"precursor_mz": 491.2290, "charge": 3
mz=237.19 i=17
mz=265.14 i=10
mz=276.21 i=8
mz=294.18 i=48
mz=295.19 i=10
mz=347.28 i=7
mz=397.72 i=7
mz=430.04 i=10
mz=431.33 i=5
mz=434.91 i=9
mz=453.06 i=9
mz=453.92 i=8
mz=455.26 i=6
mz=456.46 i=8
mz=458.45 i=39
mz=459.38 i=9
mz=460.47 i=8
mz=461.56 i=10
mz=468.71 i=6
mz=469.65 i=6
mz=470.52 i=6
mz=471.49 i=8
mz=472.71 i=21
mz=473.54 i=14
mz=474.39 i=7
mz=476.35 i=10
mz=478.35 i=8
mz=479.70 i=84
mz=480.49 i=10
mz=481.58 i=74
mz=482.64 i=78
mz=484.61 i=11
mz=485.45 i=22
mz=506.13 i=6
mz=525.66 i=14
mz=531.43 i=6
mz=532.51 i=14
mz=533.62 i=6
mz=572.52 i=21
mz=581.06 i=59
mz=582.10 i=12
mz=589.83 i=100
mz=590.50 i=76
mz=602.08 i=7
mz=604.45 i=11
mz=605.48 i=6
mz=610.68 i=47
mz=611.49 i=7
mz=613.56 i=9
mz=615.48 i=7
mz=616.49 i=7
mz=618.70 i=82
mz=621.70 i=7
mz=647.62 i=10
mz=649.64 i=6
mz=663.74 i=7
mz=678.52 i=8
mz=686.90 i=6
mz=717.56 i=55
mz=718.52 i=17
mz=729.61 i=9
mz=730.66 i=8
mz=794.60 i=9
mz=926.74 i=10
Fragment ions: 589.83 is b12^2, 294.18 is y2, 610.68 is y12^2, 485.45 is p-18^3, 532.51 is b11^2, 525.66 is y10^2, 453.06 is y13^3, 276.21 is y2-18
Best match: DHGLGGNAHFGDFK
Estimated probability: 99%
Mods: none | Elemental formula: C65H90N20O20 | Calculated monoisotopic mass: 1470.6640 Da | Matched intensity: 21% | Measured neutral mass: 1470.665 Da | Order not fixed by the main ion series: G3-L4, G5-G11, F13-K14

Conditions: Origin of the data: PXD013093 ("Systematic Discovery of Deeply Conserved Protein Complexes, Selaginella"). The sample was prepared from Selaginella moellendorffii. The sample: run type: fraction series; material: green tissue; extract: native protein extract, size exclusion chromatography; fraction: SEC fraction 04. The enzyme used for digestion was trypsin. Instrument for these spectra: Orbitrap Fusion Lumos. MS2 resolution: low (0.5 m/z tolerance).